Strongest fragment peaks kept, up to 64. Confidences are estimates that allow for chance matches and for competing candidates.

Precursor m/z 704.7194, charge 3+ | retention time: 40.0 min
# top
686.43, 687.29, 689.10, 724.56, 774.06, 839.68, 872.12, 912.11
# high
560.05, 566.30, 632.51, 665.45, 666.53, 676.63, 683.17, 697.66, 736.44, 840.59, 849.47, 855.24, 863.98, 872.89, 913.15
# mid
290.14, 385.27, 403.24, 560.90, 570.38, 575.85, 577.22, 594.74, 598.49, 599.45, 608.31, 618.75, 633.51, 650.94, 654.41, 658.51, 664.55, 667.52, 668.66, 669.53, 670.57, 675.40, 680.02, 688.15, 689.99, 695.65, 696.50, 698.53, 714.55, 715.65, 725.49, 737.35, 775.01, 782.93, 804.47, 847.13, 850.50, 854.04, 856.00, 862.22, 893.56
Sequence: GISSRPEPPSAAILAVYLDR 0.90
PTMs: none
Share of listed intensity explained: 35%
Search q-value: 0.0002
Organism: Equus caballus
Matched peaks:
mz,ion
290.14,y2
385.27,y3-H2O
403.24,y3
566.30,y4
575.85,b12^2+
598.49,b6
632.51,b13^2+
665.45,y5
689.10,b14^2+
724.56,b15^2+
736.44,y6
737.35,y6 iso1
774.06,b16^2+
849.47,y7
850.50,y7 iso1
912.11,b18^2+

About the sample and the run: Source organism: Equus caballus. Cleavage enzyme: trypsin. MS instrument: Orbitrap Fusion. Fragment m/z values are accurate only to about 0.5.